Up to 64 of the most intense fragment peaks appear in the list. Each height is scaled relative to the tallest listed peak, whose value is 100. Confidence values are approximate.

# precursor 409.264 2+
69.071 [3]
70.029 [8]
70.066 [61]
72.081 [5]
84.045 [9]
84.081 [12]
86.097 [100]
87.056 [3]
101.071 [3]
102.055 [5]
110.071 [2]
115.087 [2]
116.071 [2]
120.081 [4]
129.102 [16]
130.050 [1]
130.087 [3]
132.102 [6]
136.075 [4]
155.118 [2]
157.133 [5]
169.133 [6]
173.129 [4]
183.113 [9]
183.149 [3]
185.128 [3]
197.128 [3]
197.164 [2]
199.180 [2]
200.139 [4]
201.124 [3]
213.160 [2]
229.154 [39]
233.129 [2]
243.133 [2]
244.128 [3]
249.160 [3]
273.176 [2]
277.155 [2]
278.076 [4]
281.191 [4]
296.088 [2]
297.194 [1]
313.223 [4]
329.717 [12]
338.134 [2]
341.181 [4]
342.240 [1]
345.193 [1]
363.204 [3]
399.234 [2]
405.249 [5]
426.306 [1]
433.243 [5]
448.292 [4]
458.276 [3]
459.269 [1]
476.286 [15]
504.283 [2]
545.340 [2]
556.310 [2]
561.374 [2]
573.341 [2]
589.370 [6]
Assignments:
* 132.102 = y1
* 229.154 = y2
* 342.240 = y3
* 185.128 = b2
* 313.223 = b3
* 476.286 = b4
* 589.370 = b5
* 458.276 = b4-18
* 157.133 = a2
* 448.292 = a4
* 561.374 = a5
* 200.139 = int. AK
* 249.160 = int. YI-28
* 277.155 = int. YI
* 363.204 = int. AKY
* 405.249 = int. KYI
* 70.066 = immonium P
* 84.081 = immonium K-17
* 86.097 = immonium L/I
* 136.075 = immonium Y
Sequence: IAKYIPI
Confidence in the match: highly likely
Modifications: none; Formula: C41H68N8O9; Share of listed intensity explained: 64%; Neutral mass: 816.513 Da; Specificity: one end was not made by the enzyme

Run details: Species in the dataset: Bos taurus and Ovis aries. Recorded for this sample: material: cheese; extract: water extract, Folch upper phase, C18 SPE peptides. Proteins were cut into peptides with trypsin. The spectra were recorded on Q Exactive.